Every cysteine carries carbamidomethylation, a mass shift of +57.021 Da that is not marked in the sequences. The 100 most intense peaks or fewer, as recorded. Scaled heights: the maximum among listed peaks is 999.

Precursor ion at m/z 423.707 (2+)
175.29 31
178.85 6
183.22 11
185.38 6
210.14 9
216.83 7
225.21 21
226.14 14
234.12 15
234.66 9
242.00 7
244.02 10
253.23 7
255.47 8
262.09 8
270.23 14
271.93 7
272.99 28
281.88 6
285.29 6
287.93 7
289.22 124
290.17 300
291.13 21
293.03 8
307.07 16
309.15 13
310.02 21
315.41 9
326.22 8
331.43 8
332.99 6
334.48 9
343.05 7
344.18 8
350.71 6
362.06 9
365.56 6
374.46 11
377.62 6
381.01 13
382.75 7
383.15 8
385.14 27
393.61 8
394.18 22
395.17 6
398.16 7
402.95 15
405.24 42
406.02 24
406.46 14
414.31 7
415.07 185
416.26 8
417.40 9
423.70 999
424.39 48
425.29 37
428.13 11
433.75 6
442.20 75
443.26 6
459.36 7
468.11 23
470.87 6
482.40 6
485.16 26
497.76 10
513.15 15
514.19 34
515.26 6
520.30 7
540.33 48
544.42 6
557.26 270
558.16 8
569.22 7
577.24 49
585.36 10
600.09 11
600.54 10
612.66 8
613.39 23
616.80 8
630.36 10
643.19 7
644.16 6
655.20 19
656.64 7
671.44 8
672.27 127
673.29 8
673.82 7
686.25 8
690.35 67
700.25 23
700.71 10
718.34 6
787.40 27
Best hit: RIGDDDR
Match confidence: 0.99
Could also be: nothing close
PTMs: none | Elemental formula: C32H55N13O14 | Monoisotopic mass: 845.3991 Da | Explained intensity: 41% | Cleavages seen: 6 of 6 | Protein's organism: Mus musculus | Residues whose order the peaks leave open: none
Ions assigned:
290.17 → y2
557.26 → b5
415.07 → precursor-H2O²⁺
672.27 → b6
289.22 → y5²⁺
442.20 → b4
690.35 → y6
577.24 → y5
540.33 → b5-NH3
405.24 → y3
175.29 → y1
270.23 → b2
558.16 → b5+i
673.29 → b6+i
253.23 → b2-NH3
520.30 → y4
443.26 → b4+i

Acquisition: In terms of species, the sample is from Mus musculus. The study asks which proteins the TP53 target E3 ubiquitin ligase RNF144B controls during suppression of transformation. Oncogene-expressing (E1A and HRas G12V) mouse embryonic fibroblasts carrying a control shRNA against Renilla luciferase or an shRNA against Rnf144b were compared by label-free steady-state proteomics in three biological replicates each. Recorded for this sample: material: oncogene-expressing (E1A, HRas G12V) mouse embryonic fibroblasts; genotype: control shRNA (Renilla); medium: DMEM with 10% FBS. The peptides come from proteins digested with trypsin. Fragmentation by HCD; spectra measured on Orbitrap Eclipse. Low-resolution MS/MS; allow 0.5 m/z on fragment masses.